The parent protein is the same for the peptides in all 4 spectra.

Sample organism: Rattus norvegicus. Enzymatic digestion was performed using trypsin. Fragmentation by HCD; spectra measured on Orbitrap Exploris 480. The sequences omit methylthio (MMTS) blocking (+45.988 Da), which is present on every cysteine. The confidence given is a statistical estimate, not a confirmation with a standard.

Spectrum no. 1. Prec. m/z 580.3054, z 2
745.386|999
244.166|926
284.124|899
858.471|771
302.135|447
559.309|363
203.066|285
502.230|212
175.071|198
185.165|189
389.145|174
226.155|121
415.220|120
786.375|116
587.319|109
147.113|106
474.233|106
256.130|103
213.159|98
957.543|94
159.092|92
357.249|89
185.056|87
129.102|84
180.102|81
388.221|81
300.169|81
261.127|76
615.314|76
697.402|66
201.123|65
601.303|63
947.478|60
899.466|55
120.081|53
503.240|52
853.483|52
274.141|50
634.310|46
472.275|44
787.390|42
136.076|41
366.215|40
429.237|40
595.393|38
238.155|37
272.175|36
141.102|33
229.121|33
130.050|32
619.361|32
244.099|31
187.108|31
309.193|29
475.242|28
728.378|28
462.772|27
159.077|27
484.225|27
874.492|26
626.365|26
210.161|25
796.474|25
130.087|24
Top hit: DSVLWSDIPK (very high, 99%)
Peak annotations: 745.386 y6, 244.166 y2, 284.124 b3-H2O, 858.471 y7, 302.135 b3, 559.309 y5, 203.066 b2, 502.230 LWSD internal, 175.071 a2, 185.165 VL-CO internal, 389.145 WSD internal, 226.155 y2-H2O, 415.220 b4, 147.113 y1, 213.159 VL internal, 957.543 y8, 159.092 imm. W, 357.249 y3, 185.056 b2-H2O, 129.102 y1-H2O, 300.169 LW internal, 601.303 b5, 274.141 a3, 472.275 y4, 272.175 LW-CO internal, 187.108 SV internal, 130.087 y1-NH3

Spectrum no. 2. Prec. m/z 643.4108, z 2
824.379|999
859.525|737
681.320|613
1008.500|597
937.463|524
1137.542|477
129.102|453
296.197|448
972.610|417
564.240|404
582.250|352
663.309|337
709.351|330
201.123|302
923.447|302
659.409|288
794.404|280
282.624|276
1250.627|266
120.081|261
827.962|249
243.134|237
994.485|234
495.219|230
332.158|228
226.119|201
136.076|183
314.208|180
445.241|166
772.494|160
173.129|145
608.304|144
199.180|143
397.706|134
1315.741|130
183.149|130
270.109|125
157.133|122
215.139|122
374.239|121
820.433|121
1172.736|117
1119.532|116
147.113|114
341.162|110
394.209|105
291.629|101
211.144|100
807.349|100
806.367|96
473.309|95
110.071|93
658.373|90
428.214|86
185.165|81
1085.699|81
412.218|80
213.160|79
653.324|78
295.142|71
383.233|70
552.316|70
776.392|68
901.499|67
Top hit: ISIISISVVNLK (very high, 99%)
Peak annotations: 859.525 y8, 129.102 y1-H2O, 296.197 b3-H2O, 972.610 y9, 201.123 b2, 659.409 y6, 314.208 b3, 772.494 y7, 173.129 a2, 374.239 y3, 1172.736 y11, 147.113 y1, 473.309 y4, 1085.699 y10

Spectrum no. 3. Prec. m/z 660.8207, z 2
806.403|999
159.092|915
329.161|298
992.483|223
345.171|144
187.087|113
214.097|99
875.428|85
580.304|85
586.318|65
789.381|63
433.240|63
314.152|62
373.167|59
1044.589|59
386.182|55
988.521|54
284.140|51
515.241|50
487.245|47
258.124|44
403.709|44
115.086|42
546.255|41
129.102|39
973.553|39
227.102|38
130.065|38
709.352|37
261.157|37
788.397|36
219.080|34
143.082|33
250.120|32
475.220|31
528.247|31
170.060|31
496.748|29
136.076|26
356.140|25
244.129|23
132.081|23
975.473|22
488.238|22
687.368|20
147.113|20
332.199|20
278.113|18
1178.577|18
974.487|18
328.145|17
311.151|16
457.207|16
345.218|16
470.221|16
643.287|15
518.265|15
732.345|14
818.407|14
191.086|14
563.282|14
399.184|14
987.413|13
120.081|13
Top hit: AAWWPEFTANK (very high, 99%)
Peak annotations: 806.403 y7, 159.092 imm. W, 329.161 b3, 992.483 y8, 345.171 WW-CO internal, 580.304 y5, 789.381 y7-NH3, 433.240 y4, 373.167 WW internal, 284.140 WP internal, 515.241 b4, 487.245 a4, 258.124 AW internal, 403.709 y7²⁺, 115.086 a2, 546.255 PEFTA internal, 129.102 y1-H2O, 227.102 PE internal, 709.352 y6, 261.157 y2, 788.397 y7-H2O, 143.082 b2, 475.220 PEFT internal, 496.748 y8²⁺, 244.129 y2-NH3, 975.473 y8-NH3, 488.238 y8-NH3²⁺, 147.113 y1, 332.199 y3, 1178.577 y9, 974.487 y8-H2O, 311.151 b3-H2O, 470.221 WWP internal, 563.282 y5-NH3, 120.081 imm. F

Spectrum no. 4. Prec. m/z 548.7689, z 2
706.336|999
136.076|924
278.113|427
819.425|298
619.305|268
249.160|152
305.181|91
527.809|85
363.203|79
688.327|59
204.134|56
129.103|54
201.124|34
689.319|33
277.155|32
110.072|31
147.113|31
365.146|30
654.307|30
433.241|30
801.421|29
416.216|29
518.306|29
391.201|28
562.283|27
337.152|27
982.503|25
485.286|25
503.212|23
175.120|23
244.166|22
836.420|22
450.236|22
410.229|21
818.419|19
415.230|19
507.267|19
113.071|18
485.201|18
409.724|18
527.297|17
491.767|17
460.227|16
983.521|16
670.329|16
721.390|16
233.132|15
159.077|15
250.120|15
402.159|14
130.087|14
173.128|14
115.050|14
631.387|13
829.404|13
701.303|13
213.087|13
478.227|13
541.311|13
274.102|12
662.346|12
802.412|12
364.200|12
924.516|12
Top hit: GGYISGEQTGK (very high, 99%)
Peak annotations: 706.336 y7, 136.076 imm. Y, 278.113 b3, 819.425 y8, 619.305 y6, 249.160 YI-CO internal, 305.181 y3, 363.203 a4, 688.327 y7-H2O, 204.134 y2, 129.103 y1-H2O, 201.124 IS internal, 689.319 y7-NH3, 277.155 YI internal, 147.113 y1, 433.241 y4, 801.421 y8-H2O, 416.216 y4-NH3, 391.201 b4, 562.283 y5, 450.236 a5, 415.230 y4-H2O, 460.227 b5-H2O, 159.077 TG internal, 250.120 a3, 130.087 y1-NH3, 173.128 IS-CO internal, 115.050 b2, 478.227 b5, 274.102 SGE internal

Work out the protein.
Peroxisomal acyl-coenzyme A oxidase 3 (Acox3, Q63448).

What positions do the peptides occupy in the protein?
DSVLWSDIPK (9-18), ISIISISVVNLK (309-320), GGYISGEQTGK (610-620), AAWWPEFTANK (680-690).

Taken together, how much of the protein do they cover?
44 of 700 residues covered (6%).